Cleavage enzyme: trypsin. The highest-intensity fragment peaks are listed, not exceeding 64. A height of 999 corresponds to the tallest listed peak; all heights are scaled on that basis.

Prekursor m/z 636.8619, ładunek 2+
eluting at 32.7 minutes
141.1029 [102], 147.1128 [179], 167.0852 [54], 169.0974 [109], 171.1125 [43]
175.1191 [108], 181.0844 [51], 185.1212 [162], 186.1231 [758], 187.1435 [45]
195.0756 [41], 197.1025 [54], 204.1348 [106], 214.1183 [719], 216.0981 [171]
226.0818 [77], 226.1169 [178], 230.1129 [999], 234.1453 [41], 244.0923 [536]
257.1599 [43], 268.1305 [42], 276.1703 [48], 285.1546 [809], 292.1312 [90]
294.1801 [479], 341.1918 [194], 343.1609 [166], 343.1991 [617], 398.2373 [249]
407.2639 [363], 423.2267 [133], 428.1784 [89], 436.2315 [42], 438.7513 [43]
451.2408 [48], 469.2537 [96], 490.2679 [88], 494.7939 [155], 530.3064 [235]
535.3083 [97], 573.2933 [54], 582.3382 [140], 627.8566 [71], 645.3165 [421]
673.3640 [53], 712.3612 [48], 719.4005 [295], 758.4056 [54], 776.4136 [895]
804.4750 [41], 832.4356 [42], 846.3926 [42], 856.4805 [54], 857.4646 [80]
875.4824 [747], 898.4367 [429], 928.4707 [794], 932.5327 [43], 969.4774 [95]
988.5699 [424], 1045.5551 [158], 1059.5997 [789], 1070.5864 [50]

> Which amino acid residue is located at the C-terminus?
Lysine (K)

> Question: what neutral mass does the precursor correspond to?
Neutral mass: 1271.709 Da; formula: (m/z − 1.00728) × 2.

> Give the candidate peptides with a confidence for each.
NVALVGHLQHGK (99%)

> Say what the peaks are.
147.1128 is y1 | 171.1125 is internal VA | 186.1231 is a2 | 204.1348 is y2 | 214.1183 is b2 | 257.1599 is a3 | 268.1305 is b3-NH3 | 285.1546 is b3 | 341.1918 is y3 | 398.2373 is b4 | 436.2315 is internal GHLQ | 451.2408 is y4-H2O | 469.2537 is y4 | 494.7939 is y9 2+ | 530.3064 is y10 2+ | 535.3083 is b10 2+ | 582.3382 is y5 | 627.8566 is precursor-H2O 2+ | 719.4005 is y6 | 776.4136 is y7 | 804.4750 is b8 | 875.4824 is y8 | 932.5327 is b9 | 988.5699 is y9 | 1059.5997 is y10

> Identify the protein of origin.
110 kDa U5 small nuclear ribonucleoprotein component CLO (CLO, Q9LNC5), residues 140 to 151 (shared; other genes: 9).